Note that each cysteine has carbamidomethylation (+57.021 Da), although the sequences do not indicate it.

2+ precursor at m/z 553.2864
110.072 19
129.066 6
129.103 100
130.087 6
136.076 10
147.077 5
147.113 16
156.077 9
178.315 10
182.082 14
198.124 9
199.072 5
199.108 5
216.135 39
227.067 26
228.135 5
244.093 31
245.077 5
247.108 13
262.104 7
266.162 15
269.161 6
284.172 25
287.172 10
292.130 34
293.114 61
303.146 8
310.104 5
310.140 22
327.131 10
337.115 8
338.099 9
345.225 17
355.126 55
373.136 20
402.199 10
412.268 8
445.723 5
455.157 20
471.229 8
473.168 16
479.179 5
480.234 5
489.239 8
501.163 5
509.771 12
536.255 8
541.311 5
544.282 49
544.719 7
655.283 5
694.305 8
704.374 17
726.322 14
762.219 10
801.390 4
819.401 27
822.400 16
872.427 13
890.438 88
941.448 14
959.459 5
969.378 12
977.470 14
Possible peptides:
  SKADYEKHK: confident
Modified residues: none | Molecular formula: C48H76N14O16 | Calculated monoisotopic mass: 1104.5564 Da | Precursor error: +1.7 ppm | Specificity: one end was not made by the enzyme | Residues whose order the peaks leave open: none
Interpreted peaks:
129.10  y1-18
890.44  y7
293.11  int. YE
544.28  precursor-18^2
216.14  b2
819.40  y6
284.17  y2
110.07  imm(H)
704.37  y5
822.40  b7
147.11  y1
266.16  y2-18
941.45  b8-18
872.43  y7-18
509.77  y8^2
402.20  b4
136.08  imm(Y)
287.17  b3
198.12  b2-18
694.31  b6
412.27  y3
471.23  b8-18^2
269.16  b3-18
130.09  y1-17
199.11  b2-17
479.18  int. ADYE
959.46  b8
480.23  b8^2
541.31  y4
445.72  y7^2
801.39  y6-18

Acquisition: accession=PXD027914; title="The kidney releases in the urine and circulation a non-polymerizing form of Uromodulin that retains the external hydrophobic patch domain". Organism(s): Homo sapiens. Cleaved with chymotrypsin. Dissociation method: HCD.